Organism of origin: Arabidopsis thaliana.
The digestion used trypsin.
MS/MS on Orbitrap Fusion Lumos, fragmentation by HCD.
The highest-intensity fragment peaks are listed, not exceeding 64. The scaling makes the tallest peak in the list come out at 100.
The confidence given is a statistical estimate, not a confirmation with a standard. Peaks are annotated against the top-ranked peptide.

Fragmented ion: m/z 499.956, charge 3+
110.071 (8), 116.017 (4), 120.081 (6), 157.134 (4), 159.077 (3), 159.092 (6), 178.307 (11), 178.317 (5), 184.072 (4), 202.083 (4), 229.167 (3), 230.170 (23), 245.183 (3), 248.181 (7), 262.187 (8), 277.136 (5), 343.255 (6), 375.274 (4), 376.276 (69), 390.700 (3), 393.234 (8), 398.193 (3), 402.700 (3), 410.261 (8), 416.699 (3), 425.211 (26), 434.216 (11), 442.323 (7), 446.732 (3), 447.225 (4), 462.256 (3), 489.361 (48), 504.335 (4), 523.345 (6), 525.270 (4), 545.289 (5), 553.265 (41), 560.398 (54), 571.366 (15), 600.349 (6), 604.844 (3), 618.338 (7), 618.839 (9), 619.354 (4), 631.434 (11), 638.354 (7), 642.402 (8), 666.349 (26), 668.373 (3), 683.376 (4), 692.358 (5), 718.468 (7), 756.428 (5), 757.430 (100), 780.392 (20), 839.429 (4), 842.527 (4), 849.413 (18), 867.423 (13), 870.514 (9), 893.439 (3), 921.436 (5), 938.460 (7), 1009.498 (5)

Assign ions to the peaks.
y1 +K[TMT6plex]	376.276
y2 +L	489.361
y2²⁺	245.183
y3 +A	560.398
y4 +A	631.434
y5 +S	718.468
b1 +[TMT6plex]-Y	393.234
b2 +C[Carbamidomethyl]	553.265
b3 +L	666.349
b4 +N	780.392
b5 +S	867.423
b6 +A	938.460
b7 +A	1009.498
b5-H2O	849.413
b6-NH3	921.436
a2	525.270
a3	638.354
a5	839.429
internal-SA	159.077
internal-NS-H2O	184.072
internal-NS	202.083
intact tag	230.170

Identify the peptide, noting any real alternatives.
1. [TMT6plex]-YC[Carbamidomethyl]LNSAALK[TMT6plex] (secure)